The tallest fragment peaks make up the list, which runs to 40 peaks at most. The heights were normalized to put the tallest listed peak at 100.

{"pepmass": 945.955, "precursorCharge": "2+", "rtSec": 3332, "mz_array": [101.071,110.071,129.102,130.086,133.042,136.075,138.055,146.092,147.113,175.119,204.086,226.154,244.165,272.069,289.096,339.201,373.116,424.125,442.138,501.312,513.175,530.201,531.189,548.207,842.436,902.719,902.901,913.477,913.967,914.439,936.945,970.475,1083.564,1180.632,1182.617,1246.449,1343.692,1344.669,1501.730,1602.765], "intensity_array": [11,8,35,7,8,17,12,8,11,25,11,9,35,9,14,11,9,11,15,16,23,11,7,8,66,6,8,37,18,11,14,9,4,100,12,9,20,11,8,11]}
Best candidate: QC[Carbamidomethyl]TSAYPLQPEDVNLR
Conf.: very likely
Theoretical neutral mass: 1889.8942 Da | Protein: N-acetylneuraminate-9-phosphate synthase (NANS, Q9NR45) | Order taken from the database: Q1-C2, T3-A5, P7-Q9, P10-D12, V13-L15
Identified fragments: 175.119 [y1 +R]; 501.312 [y4 +VNL]; 842.436 [y7 +PED]; 1180.632 [y10 +PLQ]; 1343.692 [y11 +Y]; 289.096 [b2 +QC[Carbamidomethyl]]; 548.207 [b5 +TSA]; 272.069 [b2-NH3]; 373.116 [b3-NH3]; 530.201 [b5-H2O]; 531.189 [b5-NH3]; 101.071 [a1]; 936.945 [parent-H2O^2]; 339.201 [int. PLQ]; 133.042 [immonium C(cam)]; 136.075 [immonium Y]

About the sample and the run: Sample species: Homo sapiens. Sample conditions: material: ejaculated spermatozoa. Acquired with HCD fragmentation.